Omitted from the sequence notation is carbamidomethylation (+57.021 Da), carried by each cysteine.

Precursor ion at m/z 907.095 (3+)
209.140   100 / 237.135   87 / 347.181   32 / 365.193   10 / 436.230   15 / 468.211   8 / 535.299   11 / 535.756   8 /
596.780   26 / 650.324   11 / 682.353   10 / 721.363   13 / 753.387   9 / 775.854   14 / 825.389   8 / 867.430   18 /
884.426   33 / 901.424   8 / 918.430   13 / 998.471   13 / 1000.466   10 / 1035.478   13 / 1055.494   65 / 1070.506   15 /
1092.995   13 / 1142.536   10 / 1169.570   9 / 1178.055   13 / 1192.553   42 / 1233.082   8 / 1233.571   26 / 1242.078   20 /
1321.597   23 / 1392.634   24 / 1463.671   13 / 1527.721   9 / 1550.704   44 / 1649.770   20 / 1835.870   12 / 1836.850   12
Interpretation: HVQAVDAYWVSAAEHGMNASTFTAR
Confidence: 0.99
Not ruled out: none
Mods: none | Formula: C119H175N35O37S | Calculated monoisotopic mass: 2718.2609 Da | Intensity explained: 94% | Bonds covered: 18 of 24 | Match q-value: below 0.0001 | Protein's organism: Frankia alni
Identified fragments: a2 = 209.140 | b2 = 237.135 | b3-18 = 347.181 | b3 = 365.193 | b4 = 436.230 | b5 = 535.299 | b9^2 = 535.756 | y11^2 = 596.780 | b6 = 650.324 | y6 = 682.353 | b7 = 721.363 | y7 = 753.387 | y15^2 = 775.854 | y16^2 = 825.389 | y8 = 867.430 | b8 = 884.426 | prec-17^3 = 901.424 | y17^2 = 918.430 | y9 = 998.471 | y19^2 = 1035.478 | y10 = 1055.494 | b9 = 1070.506 | y20^2 = 1092.995 | y21^2 = 1142.536 | b10 = 1169.570 | y22^2 = 1178.055 | y11 = 1192.553 | y23-17^2 = 1233.571 | y23^2 = 1242.078 | y12 = 1321.597 | y13 = 1392.634 | y14 = 1463.671 | b14 = 1527.721 | y15 = 1550.704 | y16 = 1649.770

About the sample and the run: The analysed material came from Frankia alni ACN14a. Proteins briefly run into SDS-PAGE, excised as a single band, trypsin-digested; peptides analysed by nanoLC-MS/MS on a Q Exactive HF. Recorded for this sample: strain: ACN14a. Protease: trypsin.